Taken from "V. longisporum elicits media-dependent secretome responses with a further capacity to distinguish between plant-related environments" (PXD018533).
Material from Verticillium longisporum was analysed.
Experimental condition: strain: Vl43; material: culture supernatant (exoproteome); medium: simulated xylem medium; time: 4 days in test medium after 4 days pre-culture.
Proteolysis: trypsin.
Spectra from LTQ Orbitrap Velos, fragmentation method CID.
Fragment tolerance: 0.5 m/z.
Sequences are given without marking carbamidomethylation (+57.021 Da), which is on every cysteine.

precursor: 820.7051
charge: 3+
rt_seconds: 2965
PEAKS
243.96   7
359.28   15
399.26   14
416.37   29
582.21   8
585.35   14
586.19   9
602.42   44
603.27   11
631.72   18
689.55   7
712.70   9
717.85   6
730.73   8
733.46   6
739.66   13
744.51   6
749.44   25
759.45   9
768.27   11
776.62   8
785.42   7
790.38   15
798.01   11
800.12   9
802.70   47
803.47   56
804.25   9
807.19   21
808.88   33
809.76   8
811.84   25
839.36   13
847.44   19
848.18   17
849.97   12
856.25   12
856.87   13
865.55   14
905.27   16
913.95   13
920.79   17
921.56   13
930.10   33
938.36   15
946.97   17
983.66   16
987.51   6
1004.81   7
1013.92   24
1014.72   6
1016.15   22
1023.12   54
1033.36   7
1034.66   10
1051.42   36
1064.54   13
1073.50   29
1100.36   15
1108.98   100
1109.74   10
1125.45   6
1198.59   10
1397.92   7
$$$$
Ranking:
1) NEADGFGAYHTVNTYAFWGPSR, probability 0.99
PTMs: none
Formula: C112H150N30O34
Theoretical neutral mass: 2459.0931 Da
Mass error: +0.2 ppm
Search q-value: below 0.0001
Source protein: Carboxylic ester hydrolase (BN1708_010255, A0A0G4KPQ8)
Protein positions: 424-445
Observed mass: 2459.093 Da
Order taken from the database: N1-E2, G7-A8, H10-T11, N13-T14, Y15-A16, P20-R22
Interpreted peaks:
1108.98 → y20++
803.47 → y7-NH3
1023.12 → b18++
602.42 → y5
1051.42 → b19++
930.10 → b17++
416.37 → y4
1073.50 → y19++
749.44 → y6
1016.15 → y18++
847.44 → b16-H2O++
983.66 → y8
359.28 → y3
1100.36 → b20++ or y20-H2O++
399.26 → y4-NH3
585.35 → y5-NH3
1064.54 → y19-H2O++
913.95 → y16++
739.66 → b14++
849.97 → y14++
768.27 → y13++
603.27 → y5 13C
1198.59 → y10
759.45 → y13-H2O++
582.21 → b11++
744.51 → b8-H2O
987.51 → y17++